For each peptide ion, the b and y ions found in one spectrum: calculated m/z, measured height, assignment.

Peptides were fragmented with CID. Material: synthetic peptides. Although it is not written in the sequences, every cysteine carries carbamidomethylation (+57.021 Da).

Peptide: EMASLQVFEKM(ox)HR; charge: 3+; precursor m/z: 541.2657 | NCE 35
mass:432.213 h:0.15 ion:y6^2+
mass:481.747 h:0.31 ion:y7^2+
mass:532.244 h:0.31 ion:b5
mass:545.777 h:0.62 ion:y8^2+
mass:602.319 h:0.54 ion:y9^2+
mass:645.835 h:1.00 ion:y10^2+
mass:681.353 h:1.00 ion:y11^2+
mass:746.874 h:0.15 ion:y12^2+

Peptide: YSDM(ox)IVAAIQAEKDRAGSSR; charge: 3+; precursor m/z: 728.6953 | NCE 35
mass:251.103 h:0.02 ion:b2
mass:317.175 h:0.03 ion:y6^2+
mass:366.130 h:0.03 ion:b3
mass:438.736 h:0.04 ion:y8^2+
mass:477.242 h:0.02 ion:y5
mass:503.257 h:0.01 ion:y9^2+
mass:513.165 h:0.07 ion:b4
mass:538.776 h:0.04 ion:y10^2+
mass:602.805 h:0.06 ion:y11^2+
mass:626.249 h:0.09 ion:b5
mass:633.343 h:0.06 ion:y6
mass:659.347 h:0.13 ion:y12^2+
mass:694.866 h:0.34 ion:y13^2+
mass:718.858 h:0.03 ion:b13^2+
mass:779.918 h:1.00 ion:y15^2+
mass:796.355 h:0.02 ion:b7
mass:836.460 h:0.39 ion:y16^2+
mass:867.392 h:0.02 ion:b8
mass:876.465 h:0.01 ion:y8
mass:889.941 h:0.02 ion:b16^2+
mass:909.978 h:0.16 ion:y17^2+
mass:961.967 h:0.01 ion:b18^2+
mass:967.492 h:0.34 ion:y18^2+
mass:980.476 h:0.02 ion:b9
mass:1005.483 h:0.01 ion:b19^2+
mass:1005.507 h:0.02 ion:y9
mass:1011.008 h:0.20 ion:y19^2+

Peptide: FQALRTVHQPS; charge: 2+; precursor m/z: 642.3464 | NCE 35
mass:203.103 h:0.08 ion:y2
mass:276.134 h:0.02 ion:b2
mass:331.161 h:0.02 ion:y3
mass:347.171 h:0.03 ion:b3
mass:359.206 h:0.02 ion:b6^2+
mass:468.220 h:0.06 ion:y4
mass:469.264 h:0.02 ion:y8^2+
mass:477.269 h:0.12 ion:b8^2+
mass:504.783 h:0.02 ion:y9^2+
mass:541.299 h:1.00 ion:b9^2+
mass:567.289 h:0.03 ion:y5
mass:568.812 h:0.03 ion:y10^2+
mass:589.825 h:0.14 ion:b10^2+
mass:616.357 h:0.03 ion:b5
mass:816.473 h:0.09 ion:b7
mass:824.437 h:0.02 ion:y7
mass:937.521 h:0.01 ion:y8
mass:953.532 h:0.21 ion:b8
mass:1008.559 h:0.05 ion:y9
mass:1081.590 h:0.31 ion:b9

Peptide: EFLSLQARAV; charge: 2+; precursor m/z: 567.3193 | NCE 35
mass:189.123 h:0.09 ion:y2
mass:277.118 h:0.12 ion:b2
mass:329.206 h:0.03 ion:y6^2+
mass:345.224 h:0.28 ion:y3
mass:372.722 h:0.18 ion:y7^2+
mass:390.202 h:0.09 ion:b3
mass:416.262 h:0.63 ion:y4
mass:429.264 h:0.11 ion:y8^2+
mass:473.261 h:0.26 ion:b8^2+
mass:477.234 h:0.06 ion:b4
mass:502.798 h:0.05 ion:y9^2+
mass:508.780 h:0.70 ion:b9^2+
mass:544.320 h:1.00 ion:y5
mass:590.318 h:0.09 ion:b5
mass:657.404 h:0.30 ion:y6
mass:718.377 h:0.12 ion:b6
mass:744.436 h:0.58 ion:y7
mass:789.414 h:0.08 ion:b7
mass:857.520 h:0.23 ion:y8
mass:945.515 h:0.24 ion:b8
mass:1016.552 h:0.06 ion:b9